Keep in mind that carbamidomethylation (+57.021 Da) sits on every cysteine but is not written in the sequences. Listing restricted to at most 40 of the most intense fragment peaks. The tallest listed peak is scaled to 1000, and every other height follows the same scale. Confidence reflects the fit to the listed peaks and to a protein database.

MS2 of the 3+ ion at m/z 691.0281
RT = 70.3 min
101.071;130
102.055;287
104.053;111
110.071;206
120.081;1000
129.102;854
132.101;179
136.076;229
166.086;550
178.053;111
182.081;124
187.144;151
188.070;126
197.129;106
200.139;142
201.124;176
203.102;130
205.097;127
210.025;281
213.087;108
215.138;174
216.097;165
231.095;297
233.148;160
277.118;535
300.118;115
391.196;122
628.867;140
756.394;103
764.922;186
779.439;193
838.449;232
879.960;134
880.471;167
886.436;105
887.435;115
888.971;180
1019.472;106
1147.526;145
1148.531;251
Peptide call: KAVSAKSKEDLVSQGFTEF - 0.90
Precursor error: -0.4 ppm | Protein: Ubiquitin thioesterase OTUB1 (OTUB1, Q96FW1) | Residues: 115-133 | Stretches of unproven order: K1-A2, V3-V12, S13-G15
Fragment matches:
- immonium Q, 101.071
- immonium E, 102.055
- immonium F, 120.081
- y1, 166.086
- b2, 200.139
- y2-H2O, 277.118
- b12++, 628.867
- b15-NH3++, 756.394
- b15++, 764.922
- b16++, 838.449
- b17-H2O++, 879.960
- b17-NH3++, 880.471
- b17++, 888.971

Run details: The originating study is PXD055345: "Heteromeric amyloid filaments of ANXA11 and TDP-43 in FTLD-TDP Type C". Sampled organism(s): Homo sapiens. Experimental condition: material: prefrontal cortex, sarkosyl-insoluble filament extract; clinical group: FTLD-TDP type C; extract: sarkosyl-insoluble, chymotrypsin digest; fraction: 1. The digesting enzyme was chymotrypsin. Recorded with HCD fragmentation (instrument: Q Exactive Plus).